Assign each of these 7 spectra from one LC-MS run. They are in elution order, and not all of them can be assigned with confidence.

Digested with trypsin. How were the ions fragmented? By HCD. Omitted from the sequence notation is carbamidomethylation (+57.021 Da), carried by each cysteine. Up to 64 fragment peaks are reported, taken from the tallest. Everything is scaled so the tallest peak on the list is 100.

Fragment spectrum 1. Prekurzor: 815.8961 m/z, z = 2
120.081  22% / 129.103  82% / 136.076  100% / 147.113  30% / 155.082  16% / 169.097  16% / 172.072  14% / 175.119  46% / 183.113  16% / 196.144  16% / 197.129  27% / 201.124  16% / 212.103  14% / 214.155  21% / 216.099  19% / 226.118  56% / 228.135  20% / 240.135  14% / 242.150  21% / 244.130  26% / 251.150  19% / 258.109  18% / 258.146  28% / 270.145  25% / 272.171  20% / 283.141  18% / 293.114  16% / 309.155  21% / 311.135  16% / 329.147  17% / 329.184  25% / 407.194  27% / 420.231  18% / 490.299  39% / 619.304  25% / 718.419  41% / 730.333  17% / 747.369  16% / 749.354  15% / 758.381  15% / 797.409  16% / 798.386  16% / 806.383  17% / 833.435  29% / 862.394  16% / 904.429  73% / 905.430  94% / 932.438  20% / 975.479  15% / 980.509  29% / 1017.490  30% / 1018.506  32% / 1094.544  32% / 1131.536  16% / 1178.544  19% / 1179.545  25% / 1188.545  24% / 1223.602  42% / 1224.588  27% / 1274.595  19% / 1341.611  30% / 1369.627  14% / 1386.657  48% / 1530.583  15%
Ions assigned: y1 +R (175.119) | y4 +TTL (490.299) | y6 +LD (718.419) | y7 +D (833.435) | y8 +F (980.509) | y9 +N (1094.544) | y10 +E (1223.602) | y11 +Y (1386.657) | b2 +DK (244.130) | b3 +Y (407.194) | y11-NH3 (1369.627) | y12-NH3^2 (749.354) | b2-H2O (226.118) | precursor-H2O^2 (806.383) | imm(F) (120.081) | imm(Y) (136.076)
Likeliest peptide: DKYENFDLDTTLR isolated at M+1
Confidence: very high
Could also be: none found
Intensity explained: 34%

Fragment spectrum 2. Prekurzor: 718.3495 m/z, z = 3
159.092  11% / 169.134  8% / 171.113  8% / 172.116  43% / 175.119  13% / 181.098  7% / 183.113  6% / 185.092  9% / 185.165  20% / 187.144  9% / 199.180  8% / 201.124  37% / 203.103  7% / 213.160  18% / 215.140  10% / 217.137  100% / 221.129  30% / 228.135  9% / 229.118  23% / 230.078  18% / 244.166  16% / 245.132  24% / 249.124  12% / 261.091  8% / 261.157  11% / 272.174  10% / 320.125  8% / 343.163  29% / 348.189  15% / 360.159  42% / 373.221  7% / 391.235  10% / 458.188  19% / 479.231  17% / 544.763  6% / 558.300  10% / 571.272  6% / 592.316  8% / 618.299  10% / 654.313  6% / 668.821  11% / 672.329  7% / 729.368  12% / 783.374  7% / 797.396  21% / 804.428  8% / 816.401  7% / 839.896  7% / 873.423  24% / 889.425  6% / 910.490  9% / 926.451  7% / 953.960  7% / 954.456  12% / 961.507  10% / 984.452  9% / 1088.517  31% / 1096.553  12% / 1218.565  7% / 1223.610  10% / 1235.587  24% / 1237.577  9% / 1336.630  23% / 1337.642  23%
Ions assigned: y2 +NK (261.157) | y3 +S (348.189) | y4 +M (479.231) | y5 +L (592.316) | y6 +H (729.368) | y7 +S (816.401) | y8 +G (873.423) | y10 +SQ (1088.517) | y10^2 (544.763) | y11 +F (1235.587) | y11^2 (618.299) | y12 +T (1336.630) | y12^2 (668.821) | y15^2 +NDL (839.896) | y17^2 +DL (953.960) | b2 +ML (245.132) | b3 +D (360.159) | y9-NH3 (984.452) | y11-NH3 (1218.565) | b7-H2O (797.396) | a2 (217.137) | internal LT-CO (187.144) | internal LD-CO (201.124) | internal LT (215.140) | internal TF-CO (221.129) | internal LN (228.135) | internal LD (229.118) | internal ND (230.078) | internal TF (249.124) | internal DLN (343.163) | internal DLND (458.188) | y17^2 isotope (954.456) | y12 isotope (1337.642)
Likeliest peptide: MLDLNDLTFSQGSHLMSNK isolated at M+2
Confidence: very high
Could also be: none found
Intensity explained: 67%

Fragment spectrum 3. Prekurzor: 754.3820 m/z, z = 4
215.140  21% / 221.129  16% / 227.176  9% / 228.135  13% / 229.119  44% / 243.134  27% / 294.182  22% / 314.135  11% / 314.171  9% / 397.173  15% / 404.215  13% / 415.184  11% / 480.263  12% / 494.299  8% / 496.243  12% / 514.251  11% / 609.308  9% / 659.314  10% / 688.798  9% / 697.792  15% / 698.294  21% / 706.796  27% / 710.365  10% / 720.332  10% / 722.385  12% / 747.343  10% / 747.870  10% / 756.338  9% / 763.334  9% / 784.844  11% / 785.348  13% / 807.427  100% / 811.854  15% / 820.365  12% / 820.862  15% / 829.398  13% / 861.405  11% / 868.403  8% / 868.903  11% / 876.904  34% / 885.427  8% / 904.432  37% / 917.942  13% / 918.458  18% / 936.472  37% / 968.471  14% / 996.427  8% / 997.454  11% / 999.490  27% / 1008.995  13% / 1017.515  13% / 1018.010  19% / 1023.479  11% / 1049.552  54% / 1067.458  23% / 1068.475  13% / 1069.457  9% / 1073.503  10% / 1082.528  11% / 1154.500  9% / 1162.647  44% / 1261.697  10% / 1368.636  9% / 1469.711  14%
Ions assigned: y2 +FK (294.182) | y4 +TV (494.299) | y6 +SE (710.365) | y7 +P (807.427) | y7^2 (404.215) | y8 +E (936.472) | y9 +I (1049.552) | y10 +I (1162.647) | y11 +V (1261.697) | b3 +ALE (314.171) | b10 (996.427) | b11 +A (1067.458) | b12 +S (1154.500) | b15^2 +GNS (706.796) | b16^2 +L (763.334) | b17^2 +N (820.365) | b18^2 +L (876.904) | y8-H2O (918.458) | b15-H2O^2 (697.792) | b15-NH3^2 (698.294) | b17-NH3^2 (811.854) | b18-NH3^2 (868.403) | internal LE-CO (215.140) | internal II (227.176) | internal LN (228.135) | internal LE (243.134) | internal EPS (314.135) | internal PSET (415.184) | internal PSETV (514.251) | b17^2 isotope (820.862) | b18-NH3^2 isotope (868.903)
Likeliest peptide: ALEAGMHGDNASGNSLNLVIIEPSETVFK isolated at M+1
Confidence: very high
Could also be: none found
Intensity explained: 58%

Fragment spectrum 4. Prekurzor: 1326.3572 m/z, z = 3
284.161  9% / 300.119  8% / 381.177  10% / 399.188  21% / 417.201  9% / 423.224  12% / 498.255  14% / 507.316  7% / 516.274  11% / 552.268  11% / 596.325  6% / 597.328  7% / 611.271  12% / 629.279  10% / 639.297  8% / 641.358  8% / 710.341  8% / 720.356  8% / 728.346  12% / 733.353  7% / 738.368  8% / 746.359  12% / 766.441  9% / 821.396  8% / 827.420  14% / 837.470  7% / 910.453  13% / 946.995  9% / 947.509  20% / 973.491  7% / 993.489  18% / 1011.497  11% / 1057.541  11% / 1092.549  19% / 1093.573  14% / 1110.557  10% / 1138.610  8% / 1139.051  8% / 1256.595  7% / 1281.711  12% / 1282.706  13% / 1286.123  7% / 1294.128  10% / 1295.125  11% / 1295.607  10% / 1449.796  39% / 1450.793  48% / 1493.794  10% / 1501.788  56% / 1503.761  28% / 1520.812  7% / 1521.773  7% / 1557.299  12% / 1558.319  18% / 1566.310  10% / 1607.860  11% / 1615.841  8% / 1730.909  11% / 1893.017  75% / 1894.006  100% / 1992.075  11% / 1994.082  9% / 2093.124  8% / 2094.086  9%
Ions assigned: y6 (596.325) | y8 +AV (766.441) | y9 +A (837.470) | y13 (1281.711) | y13^2 (641.358) | y15 +PA (1449.796) | y16 +A (1520.812) | y17 +S (1607.860) | y20 +PTS (1893.017) | y20^2 (946.995) | y21 +V (1992.075) | y22 +T (2093.124) | y31^2 (1501.788) | b4 (417.201) | b5 +V (516.274) | b7 +TE (746.359) | b9 +VQ (973.491) | y32-NH3^2 (1557.299) | b4-H2O (399.188) | b5-H2O (498.255) | b7-H2O (728.346) | b8-H2O (827.420) | internal PPVE (423.224) | internal PPVEE (552.268) | internal PPVEES (639.297) | y6 isotope (597.328) | y13 isotope (1282.706) | y15 isotope (1450.793) | y20 isotope (1894.006)
Likeliest peptide: VDTTVTEVQPPVEESVTATVPTSSAPAPISFAAVAAAAHR isolated at M+2
Confidence: moderate
Could also be: VDTTVTEVQ[Deamidated]PPVEESVTATVPTSSAPAPISFAAVAAAAHR isolated at M+1 - very low
Either deamidation, or the instrument picked a heavier isotope.

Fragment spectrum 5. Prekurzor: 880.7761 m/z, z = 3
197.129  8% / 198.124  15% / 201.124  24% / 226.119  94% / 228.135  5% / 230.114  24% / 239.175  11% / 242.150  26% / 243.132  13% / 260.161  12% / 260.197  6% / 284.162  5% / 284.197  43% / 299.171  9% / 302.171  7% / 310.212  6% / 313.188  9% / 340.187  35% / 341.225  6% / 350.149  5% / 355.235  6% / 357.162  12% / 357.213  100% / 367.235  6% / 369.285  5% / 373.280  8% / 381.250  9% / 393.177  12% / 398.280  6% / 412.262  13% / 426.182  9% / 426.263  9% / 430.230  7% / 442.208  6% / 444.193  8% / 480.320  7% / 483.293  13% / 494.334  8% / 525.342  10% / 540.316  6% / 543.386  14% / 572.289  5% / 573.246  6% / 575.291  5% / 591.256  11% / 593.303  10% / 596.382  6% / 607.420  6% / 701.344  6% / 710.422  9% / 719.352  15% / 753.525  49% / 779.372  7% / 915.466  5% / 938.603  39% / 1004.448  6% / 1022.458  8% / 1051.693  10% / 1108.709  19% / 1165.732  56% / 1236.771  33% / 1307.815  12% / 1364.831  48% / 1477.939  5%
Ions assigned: y2 +QL (260.161) | y3 +P (357.213) | b2 +TV (201.124) | b3 +T (302.171) | b4 +Q (430.230) | b6 +YW (779.372) | b8 +NE (1022.458) | y2-H2O (242.150) | y2-NH3 (243.132) | y3-NH3 (340.187) | b3-H2O (284.162) | b8-H2O (1004.448) | internal PQM (357.162) | internal TQY (393.177) | internal PQMS (444.193) | internal PQMSF (591.256)
Likeliest peptide: TVTQYWNESLTELKPQMSFPQL
Confidence: high
Could also be: none found
Precursor error: +4.7 ppm
Intensity explained: 29%
Peptide ends: one end was not made by the enzyme

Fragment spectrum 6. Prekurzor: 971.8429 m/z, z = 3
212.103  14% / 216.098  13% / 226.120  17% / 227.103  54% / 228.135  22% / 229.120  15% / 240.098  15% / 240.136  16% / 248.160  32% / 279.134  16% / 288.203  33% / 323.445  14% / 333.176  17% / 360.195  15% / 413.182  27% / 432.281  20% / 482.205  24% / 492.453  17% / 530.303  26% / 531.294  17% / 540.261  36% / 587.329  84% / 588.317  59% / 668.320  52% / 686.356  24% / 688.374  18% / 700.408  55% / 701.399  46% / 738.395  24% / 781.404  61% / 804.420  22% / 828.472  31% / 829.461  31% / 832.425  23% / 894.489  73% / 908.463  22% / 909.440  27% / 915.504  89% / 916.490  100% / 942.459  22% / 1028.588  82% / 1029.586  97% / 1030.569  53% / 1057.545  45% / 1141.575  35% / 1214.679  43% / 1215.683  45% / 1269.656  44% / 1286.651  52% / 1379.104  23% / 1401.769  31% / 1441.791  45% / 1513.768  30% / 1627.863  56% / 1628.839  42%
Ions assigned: y2 +LR (288.203) | y4 +NQ (530.303) | y5 +G (587.329) | y6 +I (700.408) | y7 +Q (828.472) | y8 +S (915.504) | y9 +L (1028.588) | y11 +SV (1214.679) | b5 (540.261) | b6 +Q (668.320) | b7 +I (781.404) | b8 +I (894.489) | b9 +Y (1057.545) | b11 +TQ (1286.651) | b10-NH3 (1141.575) | internal PEW (413.182) | y9 isotope (1029.586) | y11 isotope (1215.683)
Likeliest peptide: MSALHQIIYTQPEWSVLSQIGNQLR isolated at M+1
Confidence: moderate
Could also be: MSALHQIIYTQPEWSVLSQIGN[Deamidated]QLR - very low

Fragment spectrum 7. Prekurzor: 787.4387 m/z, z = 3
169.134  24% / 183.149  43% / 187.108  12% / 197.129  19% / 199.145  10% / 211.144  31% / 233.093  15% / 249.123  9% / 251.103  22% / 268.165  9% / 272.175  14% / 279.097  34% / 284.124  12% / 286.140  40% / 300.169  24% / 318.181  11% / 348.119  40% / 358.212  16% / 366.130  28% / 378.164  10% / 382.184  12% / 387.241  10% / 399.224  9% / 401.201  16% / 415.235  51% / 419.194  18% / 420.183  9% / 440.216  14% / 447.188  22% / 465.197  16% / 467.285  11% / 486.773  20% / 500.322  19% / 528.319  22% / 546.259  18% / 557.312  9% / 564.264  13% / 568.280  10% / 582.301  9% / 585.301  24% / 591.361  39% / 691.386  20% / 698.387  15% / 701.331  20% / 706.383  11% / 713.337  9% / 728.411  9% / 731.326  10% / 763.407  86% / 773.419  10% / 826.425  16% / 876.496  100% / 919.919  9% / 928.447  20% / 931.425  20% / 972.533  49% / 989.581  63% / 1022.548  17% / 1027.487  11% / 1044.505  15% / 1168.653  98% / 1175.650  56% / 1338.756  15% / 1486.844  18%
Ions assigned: y6 (728.411) | y8 +PF (972.533) | y8^2 (486.773) | y10 +PV (1168.653) | y12 +GI (1338.756) | b2 +YD (279.097) | b3 +S (366.130) | b4 +V (465.197) | b5 +V (564.264) | b3-H2O (348.119) | b4-H2O (447.188) | b5-H2O (546.259) | a2 (251.103) | internal GIP (268.165) | internal IFG (318.181) | internal PIF (358.212) | internal PFH (382.184) | internal DSVV (401.201) | internal PIFG (415.235) | internal PIFGI (528.319) | internal PFHIS (582.301)
Likeliest peptide: YDSVVVPIFGIPVPFHISMIK isolated at M+2
Confidence: high
Could also be: none found
Intensity explained: 36%